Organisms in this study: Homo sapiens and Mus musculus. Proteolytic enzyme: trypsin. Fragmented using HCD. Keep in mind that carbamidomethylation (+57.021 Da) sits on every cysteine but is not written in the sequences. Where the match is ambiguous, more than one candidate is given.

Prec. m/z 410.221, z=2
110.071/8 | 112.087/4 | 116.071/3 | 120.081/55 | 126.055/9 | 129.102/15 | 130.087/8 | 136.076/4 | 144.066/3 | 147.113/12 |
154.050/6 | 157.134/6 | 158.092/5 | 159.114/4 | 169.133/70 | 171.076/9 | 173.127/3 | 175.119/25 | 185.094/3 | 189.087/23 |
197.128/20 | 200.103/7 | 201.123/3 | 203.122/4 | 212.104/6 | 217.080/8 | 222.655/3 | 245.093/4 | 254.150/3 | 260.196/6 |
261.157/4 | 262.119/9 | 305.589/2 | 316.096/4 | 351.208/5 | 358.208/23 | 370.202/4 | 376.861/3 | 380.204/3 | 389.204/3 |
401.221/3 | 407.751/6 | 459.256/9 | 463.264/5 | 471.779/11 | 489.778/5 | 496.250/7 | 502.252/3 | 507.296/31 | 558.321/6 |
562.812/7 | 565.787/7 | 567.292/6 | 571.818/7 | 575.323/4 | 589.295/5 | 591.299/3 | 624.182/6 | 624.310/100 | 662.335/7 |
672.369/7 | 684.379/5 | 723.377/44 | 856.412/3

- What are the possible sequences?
  FNVTPNK
Reliability: almost certain, 99%
Could also be: n/a

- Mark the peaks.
  Imm-F at 120.08 | y1-H2O at 129.10 | y1-NH3 at 130.09 | y1 at 147.11 | b2-NH3 at 245.09 | y2 at 261.16 | b2 at 262.12 | y3 at 358.21 | prec-H2O(2+) at 401.22 | y4 at 459.26 | y5 at 558.32 | y6 at 672.37

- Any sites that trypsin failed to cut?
  None.